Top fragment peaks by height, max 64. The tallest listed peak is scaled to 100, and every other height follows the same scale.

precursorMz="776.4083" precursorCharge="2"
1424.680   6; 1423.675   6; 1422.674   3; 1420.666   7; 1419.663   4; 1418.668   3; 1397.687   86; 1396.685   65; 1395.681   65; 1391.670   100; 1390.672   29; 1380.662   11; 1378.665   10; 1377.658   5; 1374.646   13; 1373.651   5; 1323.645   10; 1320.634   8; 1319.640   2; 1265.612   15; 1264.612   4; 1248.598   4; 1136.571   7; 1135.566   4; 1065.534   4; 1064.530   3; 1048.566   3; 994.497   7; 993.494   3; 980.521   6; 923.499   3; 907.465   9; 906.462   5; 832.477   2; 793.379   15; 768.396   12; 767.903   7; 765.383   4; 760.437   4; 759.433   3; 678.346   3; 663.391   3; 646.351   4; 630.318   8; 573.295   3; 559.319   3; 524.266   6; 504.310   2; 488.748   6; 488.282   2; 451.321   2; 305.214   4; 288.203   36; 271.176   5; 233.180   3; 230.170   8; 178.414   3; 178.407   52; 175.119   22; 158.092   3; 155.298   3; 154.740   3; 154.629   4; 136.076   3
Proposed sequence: (tmtpro)-D(-h2o)GNGYISAAELR
Reliability: high
Chemical formula: C61[13C]7H107N17[15N]2O22
Mass error: +0.4 ppm
Explained intensity: 18%
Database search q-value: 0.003
Protein: Calmodulin-1 (CALM1, P0DP23)
Precursor neutral mass: 1550.802 Da
Assigned peaks:
1424.680   6 (unknown); 1423.675   6 (unknown); 1422.674   3 (unknown); 1420.666   7 (unknown); 1419.663   4 (unknown); 1418.668   3 (unknown); 1397.687   86 (unknown); 1396.685   65 (unknown); 1395.681   65 (unknown); 1391.670   100 (unknown); 1390.672   29 (unknown); 1380.662   11 (unknown); 1378.665   10 (unknown); 1377.658   5 (unknown); 1374.646   13 (unknown); 1373.651   5 (unknown); 1323.645   10 (unknown); 1320.634   8 (unknown); 1319.640   2 (unknown); 1265.612   15 (unknown); 1264.612   4 (b10); 1248.598   4 (unknown); 1136.571   7 (unknown); 1135.566   4 (b9); 1065.534   4 (unknown); 1064.530   3 (b8); 1048.566   3 (unknown); 994.497   7 (unknown); 993.494   3 (b7); 980.521   6 (unknown); 923.499   3 (unknown); 907.465   9 (unknown); 906.462   5 (b6); 832.477   2 (unknown); 793.379   15 (b5); 768.396   12 (unknown); 767.903   7 (unknown); 765.383   4 (a5); 760.437   4 (unknown); 759.433   3 (y7); 678.346   3 (unknown); 663.391   3 (unknown); 646.351   4 (y6); 630.318   8 (b4); 573.295   3 (b3); 559.319   3 (y5); 524.266   6 (unknown); 504.310   2 (unknown); 488.748   6 (unknown); 488.282   2 (y4); 451.321   2 (unknown); 305.214   4 (intact tag); 288.203   36 (y2); 271.176   5 (y2-NH3); 233.180   3 (unknown); 230.170   8 (unknown); 178.414   3 (unknown); 178.407   52 (unknown); 175.119   22 (y1); 158.092   3 (y1-NH3); 155.298   3 (unknown); 154.740   3 (unknown); 154.629   4 (unknown); 136.076   3 (immonium Y)

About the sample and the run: This one is from Homo sapiens. The sample: strain: HCT116; material: cell lysate; extract: soluble fraction after 48-58 °C heat gradient; multiplexed treatments: water control, O-acetyl-ADP-ribose, ADP-ribose, nicotinamide, NAD, AMP (1 mM each). Proteolysis was carried out with trypsin. The fragmentation method was HCD, and the measurements were made on Orbitrap Fusion Lumos.